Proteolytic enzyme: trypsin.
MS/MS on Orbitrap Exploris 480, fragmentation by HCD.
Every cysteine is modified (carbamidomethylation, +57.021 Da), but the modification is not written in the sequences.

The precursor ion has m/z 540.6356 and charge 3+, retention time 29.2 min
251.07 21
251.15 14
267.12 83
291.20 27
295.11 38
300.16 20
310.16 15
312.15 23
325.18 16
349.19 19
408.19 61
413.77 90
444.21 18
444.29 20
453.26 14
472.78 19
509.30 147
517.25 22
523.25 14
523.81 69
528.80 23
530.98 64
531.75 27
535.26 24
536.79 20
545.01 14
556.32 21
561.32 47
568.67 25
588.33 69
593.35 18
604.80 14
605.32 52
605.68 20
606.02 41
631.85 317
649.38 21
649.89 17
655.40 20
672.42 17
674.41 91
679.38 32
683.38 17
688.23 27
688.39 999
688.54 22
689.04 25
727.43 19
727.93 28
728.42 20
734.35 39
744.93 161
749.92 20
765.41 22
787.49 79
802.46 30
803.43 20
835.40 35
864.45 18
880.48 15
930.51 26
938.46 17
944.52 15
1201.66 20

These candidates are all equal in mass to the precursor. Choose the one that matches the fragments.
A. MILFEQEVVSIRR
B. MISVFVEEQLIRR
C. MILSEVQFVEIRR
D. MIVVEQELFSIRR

Select C (MILSEVQFVEIRR). Matches among the b and y ions: 3 for A, 2 for B, 6 for C and 2 for D.

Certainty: very high
Interpreted peaks: y5 (672.42) | y8++ +VQF (523.81) | y9++ +E (588.33) | y10++ +S (631.85) | y11++ +L (688.39) | y12++ +I (744.93) | y4-NH3 (556.32) | y5-NH3 (655.40) | y6-NH3 (802.46) | y7-NH3 (930.51) | y11-H2O++ (679.38) | internal SEVQ (444.21)